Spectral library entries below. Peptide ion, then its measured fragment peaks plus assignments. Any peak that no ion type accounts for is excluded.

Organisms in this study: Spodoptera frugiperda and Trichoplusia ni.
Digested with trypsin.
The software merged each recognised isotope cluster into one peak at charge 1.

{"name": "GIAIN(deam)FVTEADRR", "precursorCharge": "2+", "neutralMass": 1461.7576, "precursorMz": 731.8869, "peaks": [[120.080, 24, "immonium F"], [143.118, 27, "a2"], [171.113, 26, "b2"], [175.120, 43, "y1"], [242.150, 51, "b3"], [300.155, 10, "internal-AIN(deam)"], [331.220, 79, "y2"], [611.323, 17, "y10^2+"], [646.839, 21, "y11^2+"], [829.409, 17, "y7-NH3"], [993.515, 153, "y8"], [1091.520, 41, "y9-NH3"], [1108.550, 16, "y9"], [1462.767, 999, "prec"]]}
Confidence in the match: 99%

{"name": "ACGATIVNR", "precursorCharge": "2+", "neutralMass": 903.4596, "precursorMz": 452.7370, "peaks": [[147.059, 304, "a2"], [175.054, 206, "b2"], [175.119, 164, "y1"], [215.139, 51, "internal-TI"], [232.075, 272, "b3"], [289.163, 66, "y2"], [356.708, 62, "y7-H2O^2+"], [388.231, 566, "y3"], [501.316, 538, "y4"], [585.338, 58, "y5-NH3"], [602.363, 999, "y5"], [673.401, 250, "y6"], [730.422, 659, "y7"], [833.430, 320, "y8"]]}
Confidence in the match: 99%